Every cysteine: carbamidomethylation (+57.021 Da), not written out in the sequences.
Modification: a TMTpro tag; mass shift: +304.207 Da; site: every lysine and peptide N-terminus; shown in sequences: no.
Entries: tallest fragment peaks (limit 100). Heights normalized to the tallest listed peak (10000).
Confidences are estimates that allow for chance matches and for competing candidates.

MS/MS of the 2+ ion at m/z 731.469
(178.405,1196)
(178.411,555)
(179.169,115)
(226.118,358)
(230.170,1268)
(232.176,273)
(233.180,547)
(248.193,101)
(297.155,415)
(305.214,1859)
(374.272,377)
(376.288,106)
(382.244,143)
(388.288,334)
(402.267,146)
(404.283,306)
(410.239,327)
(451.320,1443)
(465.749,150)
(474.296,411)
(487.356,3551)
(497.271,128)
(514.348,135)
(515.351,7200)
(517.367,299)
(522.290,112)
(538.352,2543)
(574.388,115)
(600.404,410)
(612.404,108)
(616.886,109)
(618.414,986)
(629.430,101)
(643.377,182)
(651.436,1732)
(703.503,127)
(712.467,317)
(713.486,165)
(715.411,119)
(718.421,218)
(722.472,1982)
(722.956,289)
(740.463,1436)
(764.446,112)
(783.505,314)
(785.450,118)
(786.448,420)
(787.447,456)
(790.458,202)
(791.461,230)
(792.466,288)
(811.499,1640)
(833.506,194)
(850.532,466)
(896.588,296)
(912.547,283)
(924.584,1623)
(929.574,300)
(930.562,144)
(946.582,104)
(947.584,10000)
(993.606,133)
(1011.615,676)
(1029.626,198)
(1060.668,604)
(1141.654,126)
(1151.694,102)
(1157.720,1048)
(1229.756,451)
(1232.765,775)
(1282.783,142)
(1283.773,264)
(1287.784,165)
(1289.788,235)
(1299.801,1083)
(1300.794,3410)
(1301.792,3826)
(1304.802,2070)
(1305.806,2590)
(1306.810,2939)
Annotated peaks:
226.118	int PQ
297.155	int PQA
305.214	intact tag
374.272	a1
402.267	b1
410.239	int LPQA
451.320	y1
474.296	y6(2+)
487.356	a2
497.271	int PQALS
515.351	b2
538.352	y2
612.404	b3
651.436	y3
712.467	a4
722.472	y4
722.956	p-NH3(2+)
740.463	b4
783.505	a5
811.499	b5
833.506	y5-NH3
850.532	y5
896.588	a6
924.584	b6
929.574	y6-H2O
930.562	y6-NH3
947.584	y6
993.606	b7-H2O
1011.615	b7
1060.668	y7
Leading candidate: PLPQALSK
Probability correct: 99%
Modified residues: only the fixed ones; Chemical formula: C55[13C]14H118N12[15N]4O17; Bonds covered: 7 of 7; Protein match: Exosome complex component 10 (EXOSC10, Q01780); Residues whose order the peaks leave open: none

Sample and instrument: organism=Homo sapiens. The protease used was trypsin. MS/MS on Orbitrap Fusion Lumos, fragmentation by HCD.